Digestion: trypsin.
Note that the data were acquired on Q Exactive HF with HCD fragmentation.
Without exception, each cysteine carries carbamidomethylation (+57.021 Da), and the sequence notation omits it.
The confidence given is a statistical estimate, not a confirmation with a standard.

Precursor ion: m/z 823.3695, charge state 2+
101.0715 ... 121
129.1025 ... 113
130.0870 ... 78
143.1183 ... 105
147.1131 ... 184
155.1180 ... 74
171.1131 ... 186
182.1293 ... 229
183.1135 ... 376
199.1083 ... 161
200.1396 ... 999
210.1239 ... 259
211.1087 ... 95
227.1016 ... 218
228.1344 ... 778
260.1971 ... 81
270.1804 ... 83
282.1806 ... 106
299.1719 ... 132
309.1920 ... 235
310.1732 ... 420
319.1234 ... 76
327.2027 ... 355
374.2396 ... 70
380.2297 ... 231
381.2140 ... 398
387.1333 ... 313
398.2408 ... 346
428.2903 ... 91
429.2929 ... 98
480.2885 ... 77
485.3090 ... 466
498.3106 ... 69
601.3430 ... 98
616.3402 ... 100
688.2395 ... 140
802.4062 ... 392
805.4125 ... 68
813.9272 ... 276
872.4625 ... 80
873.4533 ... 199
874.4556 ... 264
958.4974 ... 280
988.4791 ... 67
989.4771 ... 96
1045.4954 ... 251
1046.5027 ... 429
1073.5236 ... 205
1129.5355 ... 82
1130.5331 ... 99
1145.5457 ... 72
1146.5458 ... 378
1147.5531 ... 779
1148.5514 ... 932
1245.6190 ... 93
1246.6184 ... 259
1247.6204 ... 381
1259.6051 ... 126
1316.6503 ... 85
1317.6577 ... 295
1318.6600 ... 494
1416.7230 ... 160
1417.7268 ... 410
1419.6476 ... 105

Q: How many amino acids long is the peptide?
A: 16 residues long.

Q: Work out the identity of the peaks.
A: 147.1131 = y1 +K | 374.2396 = y4 +GAV | 616.3402 = y7 +GNA | 802.4062 = y9 +GE | 958.4974 = y11 +GV | 1073.5236 = y12 +D | 1259.6051 = y13 +W | 227.1016 = b2 +PE | 387.1333 = b3 +C | 688.2395 = b5 +WD | 129.1025 = y1-H2O | 130.0870 = y1-NH3 | 199.1083 = a2

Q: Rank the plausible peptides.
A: PECWDGVGEGNAGAVK
How sure: very high
Lower-ranked matches: -

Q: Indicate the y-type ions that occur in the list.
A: y1, y4, y7, y9, y11, y12 and y13.

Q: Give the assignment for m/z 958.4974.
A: Identity of m/z 958.4974: y11 - the last 11 residues (GVGEGNAGAVK), charge 1+.

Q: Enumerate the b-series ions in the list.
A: b2, b3 and b5.